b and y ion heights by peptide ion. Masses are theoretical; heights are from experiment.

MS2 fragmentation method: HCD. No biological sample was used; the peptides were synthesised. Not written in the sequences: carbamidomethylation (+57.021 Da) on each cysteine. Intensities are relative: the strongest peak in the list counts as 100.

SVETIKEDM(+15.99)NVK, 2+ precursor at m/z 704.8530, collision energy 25
<pre>
(147.113, 30) = y1
(187.108, 41) = b2
(246.181, 10) = y2
(316.150, 23) = b3
(360.224, 5) = y3
(417.198, 41) = b4
(440.216, 6) = y7²⁺
(496.758, 4) = y8²⁺
(507.260, 34) = y4
(525.245, 3) = b9²⁺
(530.282, 16) = b5
(547.282, 45) = y9²⁺
(582.266, 13) = b10²⁺
(611.803, 100) = y10²⁺
(622.286, 19) = y5
(631.800, 7) = b11²⁺
(658.377, 3) = b6
(661.337, 5) = y11²⁺
(751.329, 55) = y6
(787.420, 11) = b7
(879.424, 87) = y7
(902.447, 31) = b8
(992.508, 25) = y8
(1049.482, 6) = b9
(1093.556, 21) = y9
(1163.525, 16) = b10
(1222.598, 21) = y10
(1262.593, 16) = b11
</pre>

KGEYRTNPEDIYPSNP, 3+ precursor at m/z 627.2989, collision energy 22
<pre>
(116.071, 48) = y1
(230.114, 10) = y2
(317.146, 2) = y3
(414.198, 14) = y4
(577.262, 2) = y5
(595.775, 3) = b10²⁺
(652.318, 17) = b11²⁺
(733.849, 100) = b12²⁺
(782.376, 4) = b13²⁺
(825.892, 28) = b14²⁺
(882.913, 88) = b15²⁺
(1190.544, 1) = b10
(1303.628, 1) = b11
(1466.691, 2) = b12
</pre>

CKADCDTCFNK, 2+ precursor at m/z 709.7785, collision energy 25
<pre>
(147.113, 18) = y1
(261.156, 24) = y2
(289.133, 42) = b2
(360.170, 29) = b3
(475.197, 34) = b4
(669.302, 30) = y5
(750.255, 23) = b6
(944.360, 31) = y7
(1059.387, 44) = y8
(1130.424, 100) = y9
(1158.401, 33) = b9
</pre>